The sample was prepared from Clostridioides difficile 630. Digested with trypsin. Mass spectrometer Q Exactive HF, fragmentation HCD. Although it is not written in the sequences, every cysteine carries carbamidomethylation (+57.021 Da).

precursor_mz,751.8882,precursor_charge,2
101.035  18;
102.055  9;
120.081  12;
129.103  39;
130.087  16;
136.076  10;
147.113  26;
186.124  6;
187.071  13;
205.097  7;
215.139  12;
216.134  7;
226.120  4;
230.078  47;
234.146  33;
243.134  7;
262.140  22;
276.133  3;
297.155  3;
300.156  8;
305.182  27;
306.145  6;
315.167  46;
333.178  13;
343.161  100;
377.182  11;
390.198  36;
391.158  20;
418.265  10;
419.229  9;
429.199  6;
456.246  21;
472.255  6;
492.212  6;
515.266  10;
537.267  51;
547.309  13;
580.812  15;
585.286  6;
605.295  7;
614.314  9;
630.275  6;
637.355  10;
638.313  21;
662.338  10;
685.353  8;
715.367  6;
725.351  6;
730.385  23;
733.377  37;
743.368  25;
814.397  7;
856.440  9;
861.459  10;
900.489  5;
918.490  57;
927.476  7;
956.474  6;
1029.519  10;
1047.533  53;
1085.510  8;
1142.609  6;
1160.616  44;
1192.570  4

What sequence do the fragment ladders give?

Given a precursor m/z of 751.8882 and a charge of 2+, the neutral mass equals 1501.762 Da.

The y-ion series, read from the C-terminus, with a start of 19.018 (water plus a proton):
y1 147.113: +128.095 = K
y2 234.146: +87.033 = S
y3 305.182: +71.036 = A
y4 418.265: +113.083 = L/I
y5 547.309: +129.044 = E
y6 662.338: +115.029 = D
y7 733.377: +71.039 = A
y9 918.490: +185.113 = a gap that fits G + K (order open)
y10 1047.533: +129.043 = E
y11 1160.616: +113.083 = L/I
Final y -> MH+: 342.15 = residues not identified by this step

b ions, from the N-terminus, starting at a proton (1.007):
b1 101.035: +100.028 = G with the terminal +43.01
b2 230.078: +129.043 = E
b3 343.161: +113.083 = L/I
b4 456.246: +113.085 = L/I
b5 585.286: +129.040 = E
b? 956.474: +371.188 = residues not identified by this step
b? 1085.510: +129.036 = E

The steps fix (carb)-GELLE[185.113 Da]ADELASK, where a mass stands for residues that they leave open. Leu and Ile weigh the same, so both are written L.

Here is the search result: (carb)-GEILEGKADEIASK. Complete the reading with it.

185.113 = GK (calculated 185.116)
Its calculated mass is 1501.762 Da, and the precursor gives 1501.762.

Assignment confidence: high, 90%
Labelled peaks:
| m/z | ion |
|---|---|
| 101.035 | b1 |
| 102.055 | Imm-E |
| 129.103 | y1-H2O |
| 130.087 | y1-NH3 |
| 147.113 | y1 |
| 186.124 | internal-GK |
| 187.071 | internal-EG |
| 215.139 | internal-EI-CO |
| 216.134 | y2-H2O |
| 230.078 | b2 |
| 234.146 | y2 |
| 243.134 | internal-EI |
| 300.156 | internal-LEG |
| 305.182 | y3 |
| 315.167 | a3 |
| 343.161 | b3 |
| 418.265 | y4 |
| 429.199 | internal-ADEI |
| 456.246 | b4 |
| 515.266 | y10-H2O^2 |
| 547.309 | y5 |
| 580.812 | y11^2 |
| 585.286 | b5 |
| 637.355 | y12^2 |
| 662.338 | y6 |
| 715.367 | y7-H2O |
| 733.377 | y7 |
| 918.490 | y9 |
| 956.474 | b9 |
| 1029.519 | y10-H2O |
| 1047.533 | y10 |
| 1085.510 | b10 |
| 1142.609 | y11-H2O |
| 1160.616 | y11 |